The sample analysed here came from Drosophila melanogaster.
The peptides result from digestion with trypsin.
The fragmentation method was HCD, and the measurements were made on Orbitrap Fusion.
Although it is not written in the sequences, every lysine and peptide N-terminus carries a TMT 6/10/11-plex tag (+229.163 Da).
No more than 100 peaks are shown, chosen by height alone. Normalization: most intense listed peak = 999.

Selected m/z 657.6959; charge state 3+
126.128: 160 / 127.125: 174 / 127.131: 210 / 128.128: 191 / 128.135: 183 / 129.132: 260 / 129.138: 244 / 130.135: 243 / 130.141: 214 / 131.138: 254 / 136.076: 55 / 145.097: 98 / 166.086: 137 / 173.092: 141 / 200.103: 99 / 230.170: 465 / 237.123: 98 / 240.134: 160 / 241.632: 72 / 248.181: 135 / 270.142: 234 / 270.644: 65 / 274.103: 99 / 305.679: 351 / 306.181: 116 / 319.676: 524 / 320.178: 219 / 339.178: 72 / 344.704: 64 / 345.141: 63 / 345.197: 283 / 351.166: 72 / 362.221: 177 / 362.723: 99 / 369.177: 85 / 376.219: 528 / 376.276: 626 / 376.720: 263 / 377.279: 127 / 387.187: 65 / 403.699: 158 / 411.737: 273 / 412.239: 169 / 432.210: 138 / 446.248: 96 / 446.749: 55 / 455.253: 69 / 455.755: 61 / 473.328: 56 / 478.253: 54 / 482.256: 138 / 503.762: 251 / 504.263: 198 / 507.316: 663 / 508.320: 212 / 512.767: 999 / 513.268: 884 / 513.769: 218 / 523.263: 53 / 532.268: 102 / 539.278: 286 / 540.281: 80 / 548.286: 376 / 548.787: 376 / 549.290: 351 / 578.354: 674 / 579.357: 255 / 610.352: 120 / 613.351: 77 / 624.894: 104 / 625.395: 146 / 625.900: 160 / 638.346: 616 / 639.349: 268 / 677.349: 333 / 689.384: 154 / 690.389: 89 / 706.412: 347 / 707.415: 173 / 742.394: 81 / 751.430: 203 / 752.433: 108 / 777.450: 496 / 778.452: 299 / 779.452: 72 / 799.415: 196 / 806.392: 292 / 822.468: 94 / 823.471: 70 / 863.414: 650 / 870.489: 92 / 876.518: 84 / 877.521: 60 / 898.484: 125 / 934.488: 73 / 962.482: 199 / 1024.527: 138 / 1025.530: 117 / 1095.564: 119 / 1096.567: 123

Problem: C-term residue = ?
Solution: Lysine, symbol K.

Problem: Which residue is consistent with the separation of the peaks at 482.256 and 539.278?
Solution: The step is 57.022; glycine (G) has residue mass 57.021 and matches it.

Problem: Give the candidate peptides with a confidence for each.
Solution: DHGVIASDAVAQAMK
ID confidence: secure, 99%
Lower-ranked matches: -

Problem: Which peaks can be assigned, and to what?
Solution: tag reporter at 126.128, tag reporter at 127.125, tag reporter at 127.131, tag reporter at 128.128, tag reporter at 128.135, tag reporter at 129.132, tag reporter at 129.138, tag reporter at 130.135, tag reporter at 130.141, tag reporter at 131.138, int AQ at 200.103, intact tag at 230.170, b2++ at 241.632, b3++ at 270.142, b3++ isotope at 270.644, int ASD at 274.103, b4++ at 319.676, b4++ isotope at 320.178, int ASDA at 345.141, b1 at 345.197, b5++ at 376.219, y1 at 376.276, b5++ isotope at 376.720, y1 isotope at 377.279, int IASD at 387.187, b6++ at 411.737, b6++ isotope at 412.239, b7-H2O++ at 446.248, b7-H2O++ isotope at 446.749, b7++ at 455.253, b7++ isotope at 455.755, b2 at 482.256, b8-H2O++ at 503.762, b8-H2O++ isotope at 504.263, y2 at 507.316, y2 isotope at 508.320, b8++ at 512.767, b8++ isotope at 513.268, b8++ 2nd isotope at 513.769, b3 at 539.278, b3 isotope at 540.281, b9++ at 548.286, b9++ isotope at 548.787, b9++ 2nd isotope at 549.290, y3 at 578.354, y3 isotope at 579.357, a4 at 610.352, b4 at 638.346, b4 isotope at 639.349, y4-NH3 at 689.384, y4-NH3 isotope at 690.389, y4 at 706.412, y4 isotope at 707.415, b5 at 751.430, b5 isotope at 752.433, y5 at 777.450, y5 isotope at 778.452, y5 2nd isotope at 779.452, b6 at 822.468, b6 isotope at 823.471, y6 at 876.518, y6 isotope at 877.521, b8 at 1024.527, b8 isotope at 1025.530, b9 at 1095.564, b9 isotope at 1096.567

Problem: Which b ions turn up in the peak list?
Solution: b1, b2, b3, b4, b5, b6, b7, b8 and b9.